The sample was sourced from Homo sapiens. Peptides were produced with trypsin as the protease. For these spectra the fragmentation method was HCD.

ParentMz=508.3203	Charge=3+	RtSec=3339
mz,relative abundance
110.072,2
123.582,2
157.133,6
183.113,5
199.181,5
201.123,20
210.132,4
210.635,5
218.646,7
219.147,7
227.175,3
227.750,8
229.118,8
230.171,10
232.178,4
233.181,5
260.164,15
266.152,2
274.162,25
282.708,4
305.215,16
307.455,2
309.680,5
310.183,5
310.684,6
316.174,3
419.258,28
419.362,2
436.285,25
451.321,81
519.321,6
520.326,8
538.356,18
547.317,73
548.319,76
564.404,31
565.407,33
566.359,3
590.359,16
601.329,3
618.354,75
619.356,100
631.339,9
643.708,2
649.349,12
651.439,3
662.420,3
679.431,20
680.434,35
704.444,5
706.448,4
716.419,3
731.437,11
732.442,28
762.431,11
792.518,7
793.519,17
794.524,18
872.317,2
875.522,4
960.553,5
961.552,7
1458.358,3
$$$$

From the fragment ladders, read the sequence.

Neutral mass 1521.939 Da (precursor m/z 508.3203, 3+).

y ions: C-terminus first, starting mass water plus a proton (19.018):
y1 451.321: +432.303 = K(+304.21)
y2 564.404: +113.083 = L/I
y3 679.431: +115.027 = D
y4 792.518: +113.087 = L/I
Taking the last y ion from MH+ leaves 730.43 = an unassigned stretch

Reading from the N-terminal end, the b series starts at a proton (1.007):
b1 419.258: +418.251 = N with the terminal +304.21
b2 547.317: +128.059 = Q
b3 618.354: +71.037 = A
b4 731.437: +113.083 = L/I

The matched peptide is [TMTpro]-NQAILDLK[TMTpro], calculated mass 1521.938 Da. Note that the steps do not separate L from I.

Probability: 99%
Assignments:
m/z 451.321: y1
m/z 618.354: b3
m/z 547.317: b2
m/z 564.404: y2
m/z 419.258: b1
m/z 679.431: y3
m/z 590.359: a3
m/z 305.215: cleaved tag
m/z 731.437: b4
m/z 792.518: y4
m/z 519.321: a2
m/z 282.708: y2^2
m/z 601.329: b3-17